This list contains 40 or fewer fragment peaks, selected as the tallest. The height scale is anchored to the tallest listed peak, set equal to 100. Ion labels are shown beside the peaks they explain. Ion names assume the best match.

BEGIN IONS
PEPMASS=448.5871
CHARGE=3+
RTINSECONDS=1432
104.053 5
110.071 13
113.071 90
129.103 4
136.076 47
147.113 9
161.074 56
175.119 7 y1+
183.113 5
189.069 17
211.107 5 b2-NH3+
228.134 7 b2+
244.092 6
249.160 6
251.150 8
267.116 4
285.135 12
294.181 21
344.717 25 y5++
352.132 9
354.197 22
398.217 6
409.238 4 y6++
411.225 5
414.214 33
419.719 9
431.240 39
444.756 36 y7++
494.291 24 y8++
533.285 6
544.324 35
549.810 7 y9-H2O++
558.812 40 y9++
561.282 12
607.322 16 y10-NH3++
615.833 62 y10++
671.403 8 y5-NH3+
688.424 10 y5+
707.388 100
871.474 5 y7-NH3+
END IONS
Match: INEVAEPFIRR
Assignment confidence: almost certain, 99%
Modified residues: none | Calculated monoisotopic mass: 1342.7357 Da | Precursor mass error: +2.8 ppm | Backbone bonds with an ion: 7 of 10 | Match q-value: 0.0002 | Protein match: Uridylate kinase (pyrH, F0RC26) | Species: Cellulophaga lytica | Neutral mass: 1342.739 Da | Stretches of unproven order: P7-R10
Likely interfering peptide: GMYLHFK/2 at m/z 448.23, with y1+ at 147.113 | b2+ at 189.069 | y2+ at 294.181 | b3+ at 352.132 | y3+ at 431.240 | y4+ at 544.324 | y5+ at 707.388

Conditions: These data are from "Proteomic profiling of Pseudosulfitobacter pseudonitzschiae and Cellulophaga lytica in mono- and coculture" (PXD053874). Organisms in this study: Cellulophaga lytica and Pseudosulfitobacter pseudonitzschiae. Enzymatic digestion was performed using trypsin. Acquired on Orbitrap Exploris 480 with HCD.